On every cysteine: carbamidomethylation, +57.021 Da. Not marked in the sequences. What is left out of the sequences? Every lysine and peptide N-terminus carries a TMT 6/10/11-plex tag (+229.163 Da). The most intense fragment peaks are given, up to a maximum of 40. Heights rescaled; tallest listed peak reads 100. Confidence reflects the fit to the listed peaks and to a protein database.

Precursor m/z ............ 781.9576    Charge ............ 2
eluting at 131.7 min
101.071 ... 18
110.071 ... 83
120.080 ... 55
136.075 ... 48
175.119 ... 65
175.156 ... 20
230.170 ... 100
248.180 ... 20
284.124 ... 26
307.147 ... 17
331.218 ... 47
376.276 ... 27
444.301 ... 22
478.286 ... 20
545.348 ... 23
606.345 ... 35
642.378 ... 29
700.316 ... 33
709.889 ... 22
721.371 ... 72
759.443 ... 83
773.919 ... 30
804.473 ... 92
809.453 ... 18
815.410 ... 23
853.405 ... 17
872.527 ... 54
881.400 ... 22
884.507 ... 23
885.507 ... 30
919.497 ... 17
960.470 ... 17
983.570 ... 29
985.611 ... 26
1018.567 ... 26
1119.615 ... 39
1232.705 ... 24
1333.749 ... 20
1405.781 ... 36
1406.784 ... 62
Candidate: TLTVDLIQFQR (secure, 99%)
Molecular formula: C68[13C]4H120N17[15N]O20
Mass error: -1.6 ppm
Bond coverage: 8 of 10
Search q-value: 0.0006
Taxon: Felis catus
Precursor neutral mass: 1561.901 Da
Fragment ions: [(175.119, "y1+ +R"), (804.473, "y6+"), (919.497, "y7+ +D"), (1018.567, "y8+ +V"), (1119.615, "y9+ +T"), (1232.705, "y10+ +L"), (331.218, "b1+ +T"), (444.301, "b2+ +L"), (545.348, "b3+ +T"), (759.443, "b5+ +VD"), (872.527, "b6+ +L"), (985.611, "b7+ +I"), (101.071, "imm(Q)"), (120.080, "imm(F)"), (230.170, "cleaved tag")]

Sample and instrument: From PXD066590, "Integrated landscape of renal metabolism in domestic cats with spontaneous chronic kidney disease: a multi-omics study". Sample from Felis catus. Tissue bead-beaten in RIPA, spiked with beta-lactoglobulin, reduced, alkylated, acetone precipitated, trypsin/Lys-C digested, TMT 6-plex labelled, pooled, RP and SCX cleaned; nanoLC-MS/MS on Orbitrap Fusion Lumos, three injections per TMT set. Sample details: material: kidney medulla. The sample was digested using trypsin. The instrument used was Orbitrap Fusion Lumos.